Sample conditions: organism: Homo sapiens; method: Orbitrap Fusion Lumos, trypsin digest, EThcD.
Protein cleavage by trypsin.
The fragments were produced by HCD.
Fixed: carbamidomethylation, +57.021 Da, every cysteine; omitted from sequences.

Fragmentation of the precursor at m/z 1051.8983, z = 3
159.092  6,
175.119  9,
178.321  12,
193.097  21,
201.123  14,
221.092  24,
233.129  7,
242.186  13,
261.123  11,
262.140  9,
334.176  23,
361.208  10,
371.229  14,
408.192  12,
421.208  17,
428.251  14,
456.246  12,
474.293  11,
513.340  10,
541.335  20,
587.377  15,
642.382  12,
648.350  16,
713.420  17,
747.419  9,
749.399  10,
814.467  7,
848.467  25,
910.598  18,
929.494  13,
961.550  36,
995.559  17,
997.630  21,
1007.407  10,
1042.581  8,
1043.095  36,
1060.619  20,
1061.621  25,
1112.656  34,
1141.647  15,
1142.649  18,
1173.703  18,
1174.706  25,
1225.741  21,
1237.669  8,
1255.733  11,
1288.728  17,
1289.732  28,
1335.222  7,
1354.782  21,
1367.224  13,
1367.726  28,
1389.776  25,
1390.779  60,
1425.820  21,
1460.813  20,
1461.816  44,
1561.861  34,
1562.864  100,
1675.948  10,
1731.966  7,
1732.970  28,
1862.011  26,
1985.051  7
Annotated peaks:
a2 193.097
b2 221.092
y2 262.140
b3 334.176
y3 361.208
int(PYF) 408.192
b4 421.208
y4 474.293
y5 587.377
y13^2+ 713.420
int(PYFVNK) 749.399
y8 910.598
y9 997.630
y10 1112.656
y11 1225.741
y24-CH4SO^2+ 1335.222
y12 1354.782
y24^2+ 1367.224
y24^2+ isotope 1367.726
y13 1425.820
y18 1985.051
Leading candidate: GYLSPYFVNKPDTM[+15.9949]VAELDSPLILLVDK (highly likely, 90%)
Modifications: oxidation on M14
Theoretical neutral mass: 3152.6355 Da
Share of listed intensity explained: 29%
Bond coverage: 14 of 27
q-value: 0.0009
Neutral mass: 3152.673 Da